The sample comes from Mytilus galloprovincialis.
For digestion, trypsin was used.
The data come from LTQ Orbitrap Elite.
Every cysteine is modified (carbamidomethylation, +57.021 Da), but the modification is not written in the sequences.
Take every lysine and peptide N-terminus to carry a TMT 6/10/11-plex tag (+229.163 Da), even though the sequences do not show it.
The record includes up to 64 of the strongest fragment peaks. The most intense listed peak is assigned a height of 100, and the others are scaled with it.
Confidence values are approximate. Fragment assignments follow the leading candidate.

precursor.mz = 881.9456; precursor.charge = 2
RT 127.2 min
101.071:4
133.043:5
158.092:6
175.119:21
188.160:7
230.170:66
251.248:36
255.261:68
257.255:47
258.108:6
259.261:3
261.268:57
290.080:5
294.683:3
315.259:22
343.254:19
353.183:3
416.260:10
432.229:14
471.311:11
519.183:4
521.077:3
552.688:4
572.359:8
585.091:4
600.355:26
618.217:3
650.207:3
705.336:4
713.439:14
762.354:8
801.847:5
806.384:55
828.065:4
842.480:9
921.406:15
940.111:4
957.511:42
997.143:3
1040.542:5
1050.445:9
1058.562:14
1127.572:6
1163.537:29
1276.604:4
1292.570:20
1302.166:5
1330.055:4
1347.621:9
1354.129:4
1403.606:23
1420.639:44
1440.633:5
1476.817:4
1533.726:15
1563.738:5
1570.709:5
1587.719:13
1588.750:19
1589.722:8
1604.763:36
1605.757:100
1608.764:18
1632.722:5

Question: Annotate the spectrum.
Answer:
175.119,y1
416.260,y3
705.336,y5
806.384,y6
921.406,y7
1050.445,y8
1163.537,y9
1292.570,y10
1420.639,y11
343.254,b1
471.311,b2
600.355,b3
713.439,b4
842.480,b5
957.511,b6
1058.562,b7
1347.621,b9
1588.750,b11
158.092,y1-17
1403.606,y11-17
1040.542,b7-18
315.259,a1
572.359,a3
258.108,int. QE
290.080,int. CE
519.183,int. TCEQ
101.071,immonium Q
133.043,immonium C(cam)
230.170,intact tag

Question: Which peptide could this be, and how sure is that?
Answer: IQELEDTCEQLR
Posterior probability: 99%

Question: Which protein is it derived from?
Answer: Paramyosin (O96064), residues 322 to 333; it is shared, with other genes numbering 1.

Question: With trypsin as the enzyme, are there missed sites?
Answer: No, none.

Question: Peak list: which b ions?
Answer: b1, b2, b3, b4, b5, b6, b7, b9 and b11.